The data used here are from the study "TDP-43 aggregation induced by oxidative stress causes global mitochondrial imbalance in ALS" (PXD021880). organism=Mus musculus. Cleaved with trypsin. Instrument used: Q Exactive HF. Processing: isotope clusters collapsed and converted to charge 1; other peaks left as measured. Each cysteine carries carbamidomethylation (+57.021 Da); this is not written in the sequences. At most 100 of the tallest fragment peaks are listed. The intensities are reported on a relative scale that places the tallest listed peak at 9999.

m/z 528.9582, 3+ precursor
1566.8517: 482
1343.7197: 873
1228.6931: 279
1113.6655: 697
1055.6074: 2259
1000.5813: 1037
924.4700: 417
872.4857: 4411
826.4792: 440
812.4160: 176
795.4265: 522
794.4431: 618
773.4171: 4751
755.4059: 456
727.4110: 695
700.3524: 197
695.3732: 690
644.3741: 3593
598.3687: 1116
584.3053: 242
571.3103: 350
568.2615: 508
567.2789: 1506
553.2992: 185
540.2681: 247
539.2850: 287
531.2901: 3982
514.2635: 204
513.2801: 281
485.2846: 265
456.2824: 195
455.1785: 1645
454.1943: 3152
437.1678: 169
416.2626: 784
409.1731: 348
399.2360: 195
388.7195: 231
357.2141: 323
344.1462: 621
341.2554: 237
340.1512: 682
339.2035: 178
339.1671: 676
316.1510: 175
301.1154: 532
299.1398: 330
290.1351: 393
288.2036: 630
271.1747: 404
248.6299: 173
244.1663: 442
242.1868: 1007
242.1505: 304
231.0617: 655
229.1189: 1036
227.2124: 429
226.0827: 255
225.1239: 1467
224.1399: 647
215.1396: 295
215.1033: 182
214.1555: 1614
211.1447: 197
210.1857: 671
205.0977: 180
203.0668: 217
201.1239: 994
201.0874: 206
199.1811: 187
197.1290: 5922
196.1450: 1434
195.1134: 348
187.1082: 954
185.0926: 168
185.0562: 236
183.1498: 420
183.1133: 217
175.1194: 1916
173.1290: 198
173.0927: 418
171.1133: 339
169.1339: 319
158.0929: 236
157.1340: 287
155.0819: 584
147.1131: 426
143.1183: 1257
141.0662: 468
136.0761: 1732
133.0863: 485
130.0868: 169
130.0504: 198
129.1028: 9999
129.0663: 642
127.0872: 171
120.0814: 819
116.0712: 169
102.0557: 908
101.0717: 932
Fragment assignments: y1 +R (175.1194) | y2 +L (288.2036) | y3 +Q (416.2626) | y4 +S(fo) (531.2901) | y5 +L (644.3741) | y6 +E (773.4171) | y7 +V (872.4857) | y8 +K (1000.5813) | y9 +L (1113.6655) | y10 +D (1228.6931) | y11 +D (1343.7197) | b2 +QL (242.1505) | y1-17 (158.0929) | y2-17 (271.1747) | y3-17 (399.2360) | y4-18 (513.2801) | y4-17 (514.2635) | y6-18 (755.4059) | b2-18 (224.1399) | b2-17 (225.1239) | b3-18 (339.1671) | b3-17 (340.1512) | b4-18 (454.1943) | b4-17 (455.1785) | b5-18 (567.2789) | b5-17 (568.2615) | b6-18 (695.3732) | b7-18 (794.4431) | b7-17 (795.4265) | b8-17 (924.4700) | a1 (101.0717) | a2 (214.1555) | internal-LD-28 (201.1239) | internal-DD-28 (203.0668) | internal-LD (229.1189) | internal-DD (231.0617) | internal-LK (242.1868) | internal-LKV (341.2554) | internal-LDD (344.1462) | internal-DLK (357.2141) | internal-DLKV (456.2824) | immonium E (102.0557)
Candidate sequences: {"QLDDLKVELS(fo)QLR": "90%"}
Elemental formula: C68H117N19O24; Mass error: +0.6 ppm; Intensity explained: 53%; Backbone bonds with an ion: 11 of 12; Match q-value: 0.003; Protein match: Large ribosomal subunit protein uL29 (Rpl35, Q6ZWV7); Residues: 20-32; Protein's organism: Mus musculus; Neutral mass: 1583.853 Da; Order taken from the database: Q1-L2